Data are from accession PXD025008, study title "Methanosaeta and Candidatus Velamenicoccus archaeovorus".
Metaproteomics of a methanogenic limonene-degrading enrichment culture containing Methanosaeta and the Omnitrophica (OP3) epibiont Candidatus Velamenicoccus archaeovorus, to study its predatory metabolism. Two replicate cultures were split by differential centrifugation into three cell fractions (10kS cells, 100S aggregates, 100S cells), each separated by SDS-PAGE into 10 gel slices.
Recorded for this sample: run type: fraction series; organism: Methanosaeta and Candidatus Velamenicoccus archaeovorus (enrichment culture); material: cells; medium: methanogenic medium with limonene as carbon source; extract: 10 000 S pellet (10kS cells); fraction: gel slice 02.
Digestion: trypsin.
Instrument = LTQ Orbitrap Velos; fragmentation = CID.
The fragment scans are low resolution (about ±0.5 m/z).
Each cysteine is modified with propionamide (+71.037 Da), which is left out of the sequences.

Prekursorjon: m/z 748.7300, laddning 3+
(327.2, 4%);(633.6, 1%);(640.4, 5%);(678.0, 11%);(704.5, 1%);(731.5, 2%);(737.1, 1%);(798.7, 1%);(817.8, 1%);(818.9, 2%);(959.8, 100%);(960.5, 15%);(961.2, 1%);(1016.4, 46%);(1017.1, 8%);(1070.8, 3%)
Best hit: NVIPALIAEGQGDKGGIYWSR
Reliability: good, 90%
Modified residues: none
Elemental formula: C101H158N28O30
Calculated monoisotopic mass: 2243.1699 Da
Intensity explained: 87%
Backbone bonds with an ion: 2 of 20
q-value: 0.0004
Precursor neutral mass: 2243.168 Da
Fragment matches: b3 at 327.2, y19+++ at 678.0, y18++ at 959.8, b10-H2O at 960.5, y19++ at 1016.4